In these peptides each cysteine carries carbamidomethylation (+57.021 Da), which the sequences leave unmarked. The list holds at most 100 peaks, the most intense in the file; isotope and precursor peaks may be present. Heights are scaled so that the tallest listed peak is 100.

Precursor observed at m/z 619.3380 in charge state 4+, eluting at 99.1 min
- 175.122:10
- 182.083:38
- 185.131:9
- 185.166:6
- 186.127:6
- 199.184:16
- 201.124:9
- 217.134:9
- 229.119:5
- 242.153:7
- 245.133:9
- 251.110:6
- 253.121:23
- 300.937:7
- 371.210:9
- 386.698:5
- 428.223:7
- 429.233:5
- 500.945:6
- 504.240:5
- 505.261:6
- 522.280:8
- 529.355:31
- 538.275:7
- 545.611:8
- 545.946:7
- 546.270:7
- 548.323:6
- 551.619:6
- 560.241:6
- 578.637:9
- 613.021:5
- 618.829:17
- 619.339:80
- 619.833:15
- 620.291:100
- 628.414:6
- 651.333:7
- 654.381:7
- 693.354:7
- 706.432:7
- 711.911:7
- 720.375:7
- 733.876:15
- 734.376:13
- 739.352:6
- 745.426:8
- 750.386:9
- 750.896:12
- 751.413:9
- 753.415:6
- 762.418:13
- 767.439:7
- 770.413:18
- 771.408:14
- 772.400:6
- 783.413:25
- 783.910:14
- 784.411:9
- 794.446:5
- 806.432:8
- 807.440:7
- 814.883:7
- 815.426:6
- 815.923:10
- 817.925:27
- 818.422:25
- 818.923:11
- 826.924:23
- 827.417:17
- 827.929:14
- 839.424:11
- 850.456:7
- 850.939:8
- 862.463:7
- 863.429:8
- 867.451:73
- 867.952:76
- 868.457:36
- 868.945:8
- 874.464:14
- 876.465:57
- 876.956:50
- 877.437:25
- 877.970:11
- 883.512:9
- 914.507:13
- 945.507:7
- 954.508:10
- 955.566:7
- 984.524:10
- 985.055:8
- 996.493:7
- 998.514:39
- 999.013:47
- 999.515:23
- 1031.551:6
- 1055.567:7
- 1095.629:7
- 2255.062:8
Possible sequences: {"NNHGHIVTVASAAGHVSVPFLLAY": "high, 90%"}
Modified residues: none
Calculated monoisotopic mass: 2473.2866 Da
Error: +14.6 ppm
Matched intensity: 47%
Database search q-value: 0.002
Species: Homo sapiens
Peptide ends: one end was not made by the enzyme
Peak annotations: 182.083 y1; 253.121 y2; 560.241 b5; 772.400 b7; 386.698 b7++; 522.280 b10++; 733.876 b15++; 783.413 b16++; 826.924 b17++; 551.619 b17+++; 876.465 b18++; 998.514 b20++; 428.223 b8-H2O++; 954.508 b9-H2O; 817.925 b17-H2O++; 867.451 b18-H2O++; 619.339 p++++; 734.376 b15++ isotope; 783.910 b16++ isotope; 784.411 b16++ 2nd isotope; 818.422 b17-H2O++ isotope; 818.923 b17-H2O++ 2nd isotope; 867.952 b18-H2O++ isotope; 868.457 b18-H2O++ 2nd isotope; 999.013 b20++ isotope; 999.515 b20++ 2nd isotope

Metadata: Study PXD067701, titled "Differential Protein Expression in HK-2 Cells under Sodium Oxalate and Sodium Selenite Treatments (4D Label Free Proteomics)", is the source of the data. The origin of the sample is Homo sapiens. The digest was prepared with trypsin. Which instrument and fragmentation? Q Exactive and HCD.